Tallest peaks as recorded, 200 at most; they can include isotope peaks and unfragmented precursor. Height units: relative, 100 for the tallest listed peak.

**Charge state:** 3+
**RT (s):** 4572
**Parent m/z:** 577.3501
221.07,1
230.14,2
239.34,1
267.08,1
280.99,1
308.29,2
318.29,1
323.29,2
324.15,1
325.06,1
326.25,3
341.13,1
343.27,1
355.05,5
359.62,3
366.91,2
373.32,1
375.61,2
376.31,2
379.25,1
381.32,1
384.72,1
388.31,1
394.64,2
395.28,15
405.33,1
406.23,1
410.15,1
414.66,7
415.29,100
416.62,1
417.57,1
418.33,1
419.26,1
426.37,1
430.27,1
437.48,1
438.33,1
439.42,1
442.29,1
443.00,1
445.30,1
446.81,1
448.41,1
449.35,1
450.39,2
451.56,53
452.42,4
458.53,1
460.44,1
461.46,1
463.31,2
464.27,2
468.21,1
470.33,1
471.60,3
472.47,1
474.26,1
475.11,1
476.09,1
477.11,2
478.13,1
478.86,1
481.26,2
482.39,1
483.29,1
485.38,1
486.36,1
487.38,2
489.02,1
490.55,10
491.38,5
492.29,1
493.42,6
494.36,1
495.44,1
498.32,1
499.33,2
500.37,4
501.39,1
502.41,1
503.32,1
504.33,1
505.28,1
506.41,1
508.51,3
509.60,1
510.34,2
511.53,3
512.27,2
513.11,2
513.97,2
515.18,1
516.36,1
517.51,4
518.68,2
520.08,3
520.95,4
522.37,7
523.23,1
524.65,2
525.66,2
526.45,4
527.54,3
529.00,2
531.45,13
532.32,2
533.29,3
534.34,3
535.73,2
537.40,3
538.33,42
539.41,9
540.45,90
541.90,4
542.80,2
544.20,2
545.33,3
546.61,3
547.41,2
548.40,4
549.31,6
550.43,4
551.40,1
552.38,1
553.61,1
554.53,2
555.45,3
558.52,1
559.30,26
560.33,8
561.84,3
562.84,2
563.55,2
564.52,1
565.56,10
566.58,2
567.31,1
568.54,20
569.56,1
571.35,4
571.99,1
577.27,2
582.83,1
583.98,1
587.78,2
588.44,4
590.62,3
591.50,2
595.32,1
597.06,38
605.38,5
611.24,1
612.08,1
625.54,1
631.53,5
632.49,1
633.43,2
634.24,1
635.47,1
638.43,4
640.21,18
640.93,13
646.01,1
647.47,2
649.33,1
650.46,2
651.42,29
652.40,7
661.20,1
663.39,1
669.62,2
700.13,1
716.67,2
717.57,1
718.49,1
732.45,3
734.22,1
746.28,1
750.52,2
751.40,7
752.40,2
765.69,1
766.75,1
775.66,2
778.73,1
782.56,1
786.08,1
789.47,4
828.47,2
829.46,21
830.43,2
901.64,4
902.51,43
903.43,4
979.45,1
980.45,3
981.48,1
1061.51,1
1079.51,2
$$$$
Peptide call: [+304.2071]-SVFIN[+0.9840]NVLSK[+304.2071] (prob. 50%); [+304.2071]-SVFINN[+0.9840]VLSK[+304.2071] (prob. 45%)
Protein match: Protein ELYS (AHCTF1, Q8WYP5)
Protein positions: 1052-1061
Taxon: Homo sapiens
Peak labels, assuming the first: 540.45: b7 2+; 451.56: y1; 538.33: y2; 597.06: b8 2+; 651.42: y3; 640.21: b9 2+; 531.45: b7-H2O 2+; 490.55: y6 2+; 539.41: y2 isotope; 652.40: y3 isotope; 751.40: b4; 638.43: b3; 452.42: y1 isotope; 980.45: b6; 732.45: y4-H2O; 633.43: y3-H2O; 752.40: b4 isotope; 981.48: b6 isotope; 634.24: y3-H2O isotope

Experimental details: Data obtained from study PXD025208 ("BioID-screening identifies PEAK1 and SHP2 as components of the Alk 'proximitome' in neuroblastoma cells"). Sample source (organism): Homo sapiens. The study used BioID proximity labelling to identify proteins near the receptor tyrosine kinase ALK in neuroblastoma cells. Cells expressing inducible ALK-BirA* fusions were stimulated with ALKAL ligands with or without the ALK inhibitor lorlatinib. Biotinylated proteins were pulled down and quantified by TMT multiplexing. Streptavidin pull-down of biotinylated proteins, on-bead LysC/trypsin digestion, TMTpro 16-plex labelling, high-pH reversed-phase fractionation into 5 fractions; nanoLC C18 on Orbitrap Fusion Lumos, SPS-MS3 reporter quantitation. Proteins were cut into peptides with trypsin. Spectra from Orbitrap Fusion Lumos, fragmentation method CID. Fragments were measured at unit resolution, so match them within 0.5 m/z.